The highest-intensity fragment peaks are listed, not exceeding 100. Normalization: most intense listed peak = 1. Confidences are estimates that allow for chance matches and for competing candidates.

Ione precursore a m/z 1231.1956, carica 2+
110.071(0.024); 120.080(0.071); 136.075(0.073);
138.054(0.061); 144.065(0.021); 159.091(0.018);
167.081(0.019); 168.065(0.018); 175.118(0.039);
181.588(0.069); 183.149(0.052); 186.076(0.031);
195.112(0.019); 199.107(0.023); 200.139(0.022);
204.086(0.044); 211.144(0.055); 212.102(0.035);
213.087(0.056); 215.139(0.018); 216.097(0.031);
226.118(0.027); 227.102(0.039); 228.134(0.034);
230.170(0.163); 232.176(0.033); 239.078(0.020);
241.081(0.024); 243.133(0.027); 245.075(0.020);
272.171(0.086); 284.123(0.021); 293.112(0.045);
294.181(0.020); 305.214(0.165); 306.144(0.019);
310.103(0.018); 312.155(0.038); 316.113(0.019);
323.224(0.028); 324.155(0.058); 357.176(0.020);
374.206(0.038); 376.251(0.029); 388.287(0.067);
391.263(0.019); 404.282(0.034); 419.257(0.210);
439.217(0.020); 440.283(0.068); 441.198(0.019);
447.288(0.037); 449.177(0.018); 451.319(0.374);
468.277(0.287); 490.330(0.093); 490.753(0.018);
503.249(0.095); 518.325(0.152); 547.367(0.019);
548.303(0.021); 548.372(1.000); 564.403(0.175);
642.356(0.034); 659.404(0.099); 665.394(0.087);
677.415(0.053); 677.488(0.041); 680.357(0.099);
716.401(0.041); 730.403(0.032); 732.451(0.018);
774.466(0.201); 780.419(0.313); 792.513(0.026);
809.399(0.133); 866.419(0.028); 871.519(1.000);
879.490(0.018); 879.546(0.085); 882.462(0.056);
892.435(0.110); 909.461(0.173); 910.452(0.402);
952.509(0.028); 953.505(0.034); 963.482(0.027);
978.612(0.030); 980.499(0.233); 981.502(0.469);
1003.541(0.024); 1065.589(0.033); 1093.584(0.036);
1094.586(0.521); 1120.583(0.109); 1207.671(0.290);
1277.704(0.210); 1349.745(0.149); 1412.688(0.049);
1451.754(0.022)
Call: (tmtpro)-NVFDEAILAALEPPEPK(tmtpro)
Conf.: secure
Modifications: a TMTpro tag on the N-terminus and a TMTpro tag on K17 | Theoretical neutral mass: 2460.3761 Da | Matched intensity: 50% | Bond coverage: 13 of 16 | Neutral mass: 2460.377 Da | Order taken from the database: L8-A9, A10-E12
Identified fragments: F immonium 120.080, internal PP 195.112, internal EP-28 199.107, internal LE-28 215.139, internal EP 227.102, internal LE 243.133, internal DE 245.075, whole tag 305.214, internal EPP-18 306.144, internal DEA 316.113, internal EPP 324.155, a1 391.263, b1 419.257, y1 451.319, a2 490.330, b2 518.325, y2 548.372, y3-18 659.404, b3 665.394, y3 677.415, y4 774.466, b4 780.419, y5 871.519, b5-17 892.435, b5 909.461, a6 952.509, b6-17 963.482, b6 980.499, a7 1065.589, b7 1093.584, b9 1277.704

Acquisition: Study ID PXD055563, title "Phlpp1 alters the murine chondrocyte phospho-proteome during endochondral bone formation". This sample is of Mus musculus origin. Experimental condition: material: chondrocytes; extract: total protein (unenriched); fraction: 06. Cleaved with trypsin. Instrument = Orbitrap Fusion Lumos.